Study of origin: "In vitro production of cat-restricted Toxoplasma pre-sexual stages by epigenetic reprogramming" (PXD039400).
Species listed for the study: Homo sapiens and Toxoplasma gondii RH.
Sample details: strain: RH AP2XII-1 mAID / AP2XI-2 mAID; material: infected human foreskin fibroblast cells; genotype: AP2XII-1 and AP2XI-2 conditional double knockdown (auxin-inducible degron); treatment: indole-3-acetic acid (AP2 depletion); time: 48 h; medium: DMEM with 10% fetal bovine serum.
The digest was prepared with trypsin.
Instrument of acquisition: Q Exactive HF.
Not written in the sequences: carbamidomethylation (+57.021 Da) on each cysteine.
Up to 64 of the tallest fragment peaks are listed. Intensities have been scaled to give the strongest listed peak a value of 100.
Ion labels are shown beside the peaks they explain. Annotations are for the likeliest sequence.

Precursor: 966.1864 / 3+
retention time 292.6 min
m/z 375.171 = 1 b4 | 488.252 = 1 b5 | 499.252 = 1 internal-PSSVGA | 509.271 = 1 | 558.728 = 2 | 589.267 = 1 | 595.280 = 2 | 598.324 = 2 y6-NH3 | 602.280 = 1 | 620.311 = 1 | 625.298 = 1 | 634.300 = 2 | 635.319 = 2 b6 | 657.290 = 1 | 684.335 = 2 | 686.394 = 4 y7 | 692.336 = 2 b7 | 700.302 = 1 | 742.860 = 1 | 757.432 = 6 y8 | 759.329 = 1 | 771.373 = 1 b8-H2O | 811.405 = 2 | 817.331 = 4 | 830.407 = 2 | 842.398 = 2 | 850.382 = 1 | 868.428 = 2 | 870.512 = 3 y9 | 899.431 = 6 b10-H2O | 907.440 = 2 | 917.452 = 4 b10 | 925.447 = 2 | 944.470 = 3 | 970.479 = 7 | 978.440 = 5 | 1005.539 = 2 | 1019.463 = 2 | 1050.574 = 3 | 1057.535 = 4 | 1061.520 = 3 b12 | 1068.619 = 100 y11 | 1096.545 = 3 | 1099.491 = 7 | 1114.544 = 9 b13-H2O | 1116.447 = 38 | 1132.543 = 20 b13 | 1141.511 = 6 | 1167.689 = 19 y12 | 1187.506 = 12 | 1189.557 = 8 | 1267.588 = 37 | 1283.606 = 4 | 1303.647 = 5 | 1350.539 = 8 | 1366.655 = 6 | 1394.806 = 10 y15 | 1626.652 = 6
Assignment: M[+15.9949]VGALFGPGAGSAPSSVGAVVPTLAANLAAAR 90%
Elemental formula: C127H210N36O39S | Monoisotopic mass: 2895.5277 Da | Bonds covered: 13 of 31 | Species: Toxoplasma gondii